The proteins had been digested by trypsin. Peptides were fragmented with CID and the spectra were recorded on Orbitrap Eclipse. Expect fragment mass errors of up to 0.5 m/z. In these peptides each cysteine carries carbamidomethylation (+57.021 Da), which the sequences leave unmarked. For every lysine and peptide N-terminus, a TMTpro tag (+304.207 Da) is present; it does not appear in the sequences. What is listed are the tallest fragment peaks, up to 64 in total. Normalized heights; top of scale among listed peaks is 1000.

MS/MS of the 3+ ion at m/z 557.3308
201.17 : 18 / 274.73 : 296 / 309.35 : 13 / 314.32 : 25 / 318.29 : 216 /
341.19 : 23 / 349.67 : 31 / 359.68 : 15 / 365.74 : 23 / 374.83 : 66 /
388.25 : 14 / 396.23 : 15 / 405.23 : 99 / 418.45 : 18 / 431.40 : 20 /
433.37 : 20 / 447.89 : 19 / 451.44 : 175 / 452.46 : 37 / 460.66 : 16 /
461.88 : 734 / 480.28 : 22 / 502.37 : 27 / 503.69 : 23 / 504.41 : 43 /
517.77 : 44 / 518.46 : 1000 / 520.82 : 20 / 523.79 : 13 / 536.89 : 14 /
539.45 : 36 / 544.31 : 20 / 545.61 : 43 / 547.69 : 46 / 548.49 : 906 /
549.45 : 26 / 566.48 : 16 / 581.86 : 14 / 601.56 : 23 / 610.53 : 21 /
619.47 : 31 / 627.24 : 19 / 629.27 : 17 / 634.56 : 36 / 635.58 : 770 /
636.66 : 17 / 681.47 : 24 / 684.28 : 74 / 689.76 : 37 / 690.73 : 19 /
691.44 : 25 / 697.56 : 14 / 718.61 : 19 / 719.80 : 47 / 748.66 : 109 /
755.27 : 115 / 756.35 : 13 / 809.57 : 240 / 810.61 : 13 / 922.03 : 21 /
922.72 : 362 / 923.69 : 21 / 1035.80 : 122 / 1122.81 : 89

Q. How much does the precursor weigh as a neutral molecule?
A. Using (m/z − 1.00728) × 3, the mass is 1668.971 Da.

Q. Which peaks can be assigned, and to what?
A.
y2++ or b2-H2O++	274.73
y3++	318.29
y4++	374.83
b4++	405.23
y5++	431.40
y1	451.44
b1	452.46
b5++	461.88
b6++	518.46
y2	548.49
b2	566.48
y3	635.58
y3 M+1	636.66
b3	681.47
y4	748.66
b4	809.57
b4 M+1	810.61
b5	922.72
b5 M+1	923.69
b6	1035.80
b7	1122.81

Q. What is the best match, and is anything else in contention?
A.
* FNDQLISPK, 0.99

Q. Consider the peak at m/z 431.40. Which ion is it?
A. What appears at m/z 431.40 is y5++, namely the last 5 residues (LISPK), charge 2+.

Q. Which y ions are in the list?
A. y1, y2, y3, y4 and y5.